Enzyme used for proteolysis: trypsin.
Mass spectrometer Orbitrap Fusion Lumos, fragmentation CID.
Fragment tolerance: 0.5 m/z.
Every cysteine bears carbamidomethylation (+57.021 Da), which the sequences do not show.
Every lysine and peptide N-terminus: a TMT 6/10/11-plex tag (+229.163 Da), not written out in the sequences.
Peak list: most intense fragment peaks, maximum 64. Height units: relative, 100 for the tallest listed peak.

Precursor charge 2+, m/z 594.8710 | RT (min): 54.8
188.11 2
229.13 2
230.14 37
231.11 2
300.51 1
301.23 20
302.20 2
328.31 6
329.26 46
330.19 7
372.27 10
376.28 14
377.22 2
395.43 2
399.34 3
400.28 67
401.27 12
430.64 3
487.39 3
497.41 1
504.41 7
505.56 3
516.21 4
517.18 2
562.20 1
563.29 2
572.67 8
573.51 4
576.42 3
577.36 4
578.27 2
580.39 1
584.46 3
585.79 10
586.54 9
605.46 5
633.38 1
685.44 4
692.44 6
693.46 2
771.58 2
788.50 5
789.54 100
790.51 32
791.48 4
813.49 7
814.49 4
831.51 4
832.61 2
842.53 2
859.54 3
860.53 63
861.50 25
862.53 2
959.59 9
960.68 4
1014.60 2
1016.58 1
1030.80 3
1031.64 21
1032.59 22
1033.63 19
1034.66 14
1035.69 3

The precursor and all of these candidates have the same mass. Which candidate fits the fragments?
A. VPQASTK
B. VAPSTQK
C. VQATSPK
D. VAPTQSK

Best fit: B
Matches among the b and y ions: 5 for A, 14 for B, 5 for C and 10 for D.

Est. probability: 99%
Fragment matches: y(1) = 376.28, y(2) = 504.41, y(3) = 605.46, y(4) = 692.44, y(5) = 789.54, y(5) 2+ = 395.43, y(6) = 860.53, b(1) = 329.26, b(2) = 400.28, b(4) = 584.46, b(5) = 685.44, b(6) = 813.49, y(2)-NH3 = 487.39, y(6)-H2O = 842.53, a(1) = 301.23, a(2) = 372.27, precursor-H2O 2+ = 585.79, y(1) iso1 = 377.22, b(2) iso1 = 401.27, y(2) iso1 = 505.56, y(4) iso1 = 693.46, y(5) iso1 = 790.51, b(6) iso1 = 814.49, y(6) iso1 = 861.50